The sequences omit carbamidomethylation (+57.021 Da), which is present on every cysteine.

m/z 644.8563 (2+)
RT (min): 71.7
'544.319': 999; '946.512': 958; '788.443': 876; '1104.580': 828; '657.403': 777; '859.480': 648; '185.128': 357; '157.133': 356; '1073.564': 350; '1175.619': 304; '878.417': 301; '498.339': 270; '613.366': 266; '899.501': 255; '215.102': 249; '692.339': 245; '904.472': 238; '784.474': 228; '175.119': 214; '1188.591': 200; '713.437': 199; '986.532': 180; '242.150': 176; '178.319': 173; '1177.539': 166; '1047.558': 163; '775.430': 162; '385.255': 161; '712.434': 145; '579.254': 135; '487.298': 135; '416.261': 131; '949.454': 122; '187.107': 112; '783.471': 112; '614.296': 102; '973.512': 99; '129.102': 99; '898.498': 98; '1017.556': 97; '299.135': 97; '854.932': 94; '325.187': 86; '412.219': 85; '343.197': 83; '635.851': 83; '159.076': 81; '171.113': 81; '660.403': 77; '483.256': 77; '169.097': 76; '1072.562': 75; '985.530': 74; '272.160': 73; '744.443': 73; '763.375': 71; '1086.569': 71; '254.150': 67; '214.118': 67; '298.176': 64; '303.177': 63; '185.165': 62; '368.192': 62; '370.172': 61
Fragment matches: {"175.119": "y1 +R", "303.177": "y2 +Q", "416.261": "y3 +L", "487.298": "y4 +A", "544.319": "y5 +G", "657.403": "y6 +I", "788.443": "y7 +M", "859.480": "y8 +A", "946.512": "y9 +S", "1047.558": "y10 +T", "1104.580": "y11 +G", "1175.619": "y12 +A", "185.128": "b2 +LA", "242.150": "b3 +G", "343.197": "b4 +T", "986.532": "b11", "1086.569": "y11-H2O", "325.187": "b4-H2O", "412.219": "b5-H2O", "483.256": "b6-H2O", "614.296": "b7-H2O", "157.133": "a2", "635.851": "parent-H2O^2", "159.076": "internal-GT", "171.113": "internal-IG"}
ID: LAGTSAMIGALQR
Certainty: 99%
Elemental formula: C54H97N17O17S | Calculated mass: 1287.6969 Da | Precursor neutral mass: 1287.698 Da | Stretches of unproven order: none
Probable second peptide in the scan: VDSSDAVDLPIR, charge 2, m/z 643.84; its peaks: b2 215.102, y3 385.255, y4 498.339, y5 613.366, y6 712.434, y7 783.471, y8 898.498, y9 985.530, y10 1072.562

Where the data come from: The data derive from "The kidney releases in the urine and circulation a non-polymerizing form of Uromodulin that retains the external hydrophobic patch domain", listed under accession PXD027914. Recorded for this sample: organism: Homo sapiens; method: Orbitrap Fusion Lumos, trypsin digest, EThcD. The sample was digested using trypsin. Fragmentation: HCD.